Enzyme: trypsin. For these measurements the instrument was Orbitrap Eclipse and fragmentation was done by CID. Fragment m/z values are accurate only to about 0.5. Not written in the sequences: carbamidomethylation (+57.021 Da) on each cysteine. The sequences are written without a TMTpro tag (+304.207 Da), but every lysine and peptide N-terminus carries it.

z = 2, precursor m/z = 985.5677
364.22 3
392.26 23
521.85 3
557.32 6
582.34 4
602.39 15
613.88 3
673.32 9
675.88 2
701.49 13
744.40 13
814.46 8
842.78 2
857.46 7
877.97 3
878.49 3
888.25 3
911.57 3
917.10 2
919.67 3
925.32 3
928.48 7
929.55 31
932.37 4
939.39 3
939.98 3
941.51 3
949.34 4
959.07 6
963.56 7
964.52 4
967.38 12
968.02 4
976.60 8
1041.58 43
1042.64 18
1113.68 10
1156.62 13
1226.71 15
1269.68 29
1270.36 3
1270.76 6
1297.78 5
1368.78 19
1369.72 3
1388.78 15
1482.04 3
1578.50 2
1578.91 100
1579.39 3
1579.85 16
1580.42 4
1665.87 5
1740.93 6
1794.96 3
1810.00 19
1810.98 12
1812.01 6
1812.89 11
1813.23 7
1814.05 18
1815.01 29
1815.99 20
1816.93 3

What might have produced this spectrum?
SPLVLDLAIAYFTSR, 99%

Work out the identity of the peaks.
{"673.32": "y5", "744.40": "y6", "857.46": "y7", "928.48": "y8", "1041.58": "y9", "1156.62": "y10", "1269.68": "y11", "1368.78": "y12", "1578.91": "y14", "392.26": "b1", "602.39": "b3", "701.49": "b4", "814.46": "b5", "929.55": "b6", "1113.68": "b8", "1226.71": "b9", "1297.78": "b10", "675.88": "y12-H2O²⁺", "911.57": "b6-H2O", "364.22": "a1", "976.60": "precursor-H2O²⁺", "1369.72": "y12 isotope"}

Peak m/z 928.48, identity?
Peak at m/z 928.48, assigned y8: the last 8 residues (AIAYFTSR), charge 1+.

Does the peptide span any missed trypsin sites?
It has none.

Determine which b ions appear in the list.
b1, b3, b4, b5, b6, b8, b9 and b10.